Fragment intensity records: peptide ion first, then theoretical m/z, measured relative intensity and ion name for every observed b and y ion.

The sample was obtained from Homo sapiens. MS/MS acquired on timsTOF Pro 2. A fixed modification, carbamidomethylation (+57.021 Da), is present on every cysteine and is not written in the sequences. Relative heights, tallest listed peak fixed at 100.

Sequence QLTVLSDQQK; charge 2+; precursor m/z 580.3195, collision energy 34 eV
	242.150 | 46.3% <b2>
	275.171 | 65.7% <y2>
	343.198 | 26.4% <b3>
	403.230 | 34.3% <y3>
	442.266 | 5.0% <b4>
	518.257 | 42.8% <y4>
	605.289 | 100.0% <y5>
	718.373 | 30.3% <y6>
	757.409 | 11.4% <b7>
	817.441 | 61.2% <y7>
	918.489 | 29.9% <y8>

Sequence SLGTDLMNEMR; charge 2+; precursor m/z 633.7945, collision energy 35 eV
	201.123 | 56.8% <b2>
	258.145 | 68.2% <b3>
	306.159 | 47.0% <y2>
	359.193 | 26.5% <b4>
	474.219 | 6.8% <b5>
	549.245 | 40.2% <y4>
	680.285 | 95.5% <y5>
	718.344 | 30.3% <b7>
	793.370 | 31.1% <y6>
	832.387 | 29.5% <b8>
	908.396 | 100.0% <y7>
	1009.444 | 65.1% <y8>
	1066.466 | 93.2% <y9>

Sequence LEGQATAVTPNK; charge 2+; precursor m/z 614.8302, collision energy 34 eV
	261.156 | 87.0% <y2>
	358.208 | 100.0% <y3>
	459.256 | 78.0% <y4>
	499.251 | 48.0% <b5>
	558.325 | 63.0% <y5>
	629.362 | 43.0% <y6>
	671.336 | 54.0% <b7>
	730.409 | 43.0% <y7>
	801.446 | 85.0% <y8>
	929.505 | 44.0% <y9>
	986.527 | 19.0% <y10>
	1115.569 | 63.0% <y11>

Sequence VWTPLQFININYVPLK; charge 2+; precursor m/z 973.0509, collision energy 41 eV
	286.155 | 94.0% <b2>
	357.250 | 100.0% <y3>
	387.203 | 83.2% <b3>
	456.318 | 77.1% <y4>
	484.255 | 31.3% <b4>
	597.340 | 90.4% <b5>
	619.381 | 43.4% <y5>
	725.398 | 57.8% <b6>
	733.424 | 68.7% <y6>
	846.508 | 27.7% <y7>
	960.551 | 57.8% <y8>
	985.551 | 36.1% <b8>
	1073.635 | 56.6% <y9>
	1099.594 | 89.2% <b9>
	1212.678 | 32.5% <b10>
	1220.704 | 28.9% <y10>
	1348.762 | 44.6% <y11>
	1461.846 | 36.1% <y12>
	1558.899 | 10.8% <y13>
	1659.947 | 10.8% <y14>

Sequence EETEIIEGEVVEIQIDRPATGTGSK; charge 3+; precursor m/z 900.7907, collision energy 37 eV
	489.183 | 38.1% <b4>
	602.267 | 34.2% <b5>
	715.351 | 6.5% <b6>
	736.889 | 90.3% <y14^2>
	786.423 | 44.5% <y15^2>
	874.474 | 52.9% <y9>
	928.989 | 69.0% <y18^2>
	993.511 | 100.0% <y19^2>
	1050.053 | 31.0% <y20^2>
	1106.595 | 25.8% <y21^2>
	1129.526 | 42.6% <b10>
	1171.116 | 39.4% <y22^2>
	1221.640 | 34.2% <y23^2>

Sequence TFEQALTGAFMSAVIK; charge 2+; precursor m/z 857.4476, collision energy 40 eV
	249.123 | 39.5% <b2>
	359.265 | 50.4% <y3>
	378.166 | 52.3% <b3>
	430.302 | 25.7% <y4>
	506.225 | 100.0% <b4>
	517.334 | 77.1% <y5>
	577.262 | 56.0% <b5>
	648.375 | 42.2% <y6>
	690.346 | 56.0% <b6>
	791.393 | 74.3% <b7>
	795.443 | 86.2% <y7>
	866.480 | 29.3% <y8>
	923.502 | 20.2% <y9>
	1024.550 | 33.0% <y10>
	1137.634 | 84.4% <y11>
	1208.671 | 37.6% <y12>
	1465.772 | 33.0% <y14>

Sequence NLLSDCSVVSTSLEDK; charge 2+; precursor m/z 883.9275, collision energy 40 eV
	262.140 | 43.1% <y2>
	341.218 | 49.0% <b3>
	391.182 | 80.4% <y3>
	428.250 | 27.4% <b4>
	504.266 | 24.5% <y4>
	543.277 | 71.6% <b5>
	591.298 | 38.2% <y5>
	692.346 | 19.6% <y6>
	703.308 | 48.0% <b6>
	779.378 | 33.3% <y7>
	878.447 | 100.0% <y8>
	977.515 | 10.8% <y9>
	988.477 | 50.0% <b9>
	1064.547 | 60.8% <y10>
	1176.557 | 40.2% <b11>
	1224.578 | 20.6% <y11>
	1339.605 | 21.6% <y12>
	1426.637 | 49.0% <y13>
	1539.721 | 52.0% <y14>

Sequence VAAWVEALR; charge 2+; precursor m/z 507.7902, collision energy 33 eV
	359.240 | 83.2% <y3>
	428.229 | 58.9% <b4>
	488.283 | 69.5% <y4>
	587.351 | 100.0% <y5>
	656.340 | 32.6% <b6>
	773.430 | 60.0% <y6>
	840.461 | 31.6% <b8>
	844.468 | 61.0% <y7>
	915.505 | 85.3% <y8>

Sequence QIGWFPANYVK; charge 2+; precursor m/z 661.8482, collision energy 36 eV
	409.245 | 52.7% <y3>
	485.251 | 67.0% <b4>
	523.287 | 96.7% <y4>
	691.377 | 79.1% <y6>
	838.446 | 100.0% <y7>
	1024.525 | 26.4% <y8>
	1081.547 | 58.3% <y9>

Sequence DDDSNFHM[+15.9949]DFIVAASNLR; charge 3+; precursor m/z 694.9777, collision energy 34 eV
	346.088 | 70.5% <b3>
	402.246 | 38.3% <y3>
	489.278 | 36.9% <y4>
	560.315 | 100.0% <y5>
	620.714 | 42.9% <b10^2>
	631.352 | 69.8% <y6>
	677.256 | 56.4% <b11^2>
	730.421 | 87.9% <y7>
	762.309 | 40.3% <b13^2>
	825.906 | 37.6% <y14^2>
	843.505 | 33.5% <y8>
	926.936 | 30.9% <y16^2>
	978.326 | 6.0% <b8>
	1093.353 | 22.1% <b9>
	1240.421 | 24.8% <b10>
	1353.505 | 22.8% <b11>

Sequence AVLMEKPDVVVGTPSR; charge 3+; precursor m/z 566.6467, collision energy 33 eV
	359.204 | 81.6% <y3>
	415.237 | 48.7% <b4>
	513.783 | 11.8% <y10^2>
	517.273 | 65.8% <y5>
	544.280 | 60.5% <b5>
	616.341 | 92.1% <y6>
	642.351 | 100.0% <y12^2>
	672.375 | 55.3% <b6>
	715.410 | 89.5% <y7>
	814.478 | 26.3% <y8>
	983.523 | 44.7% <b9>
	1026.558 | 69.7% <y10>
	1154.653 | 46.0% <y11>

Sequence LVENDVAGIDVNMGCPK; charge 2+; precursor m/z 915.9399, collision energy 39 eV
	213.160 | 100.0% <b2>
	342.202 | 75.0% <b3>
	461.218 | 30.7% <y4>
	571.272 | 42.0% <b5>
	592.258 | 78.4% <y5>
	670.341 | 60.2% <b6>
	706.301 | 45.5% <y6>
	741.378 | 69.3% <b7>
	798.399 | 27.3% <b8>
	805.370 | 25.0% <y7>
	911.483 | 23.9% <b9>
	920.396 | 75.0% <y8>
	1026.510 | 61.4% <b10>
	1033.480 | 25.0% <y9>
	1090.502 | 51.1% <y10>
	1125.579 | 70.5% <b11>
	1161.539 | 45.5% <y11>
	1260.608 | 11.4% <y12>
	1375.634 | 59.1% <y13>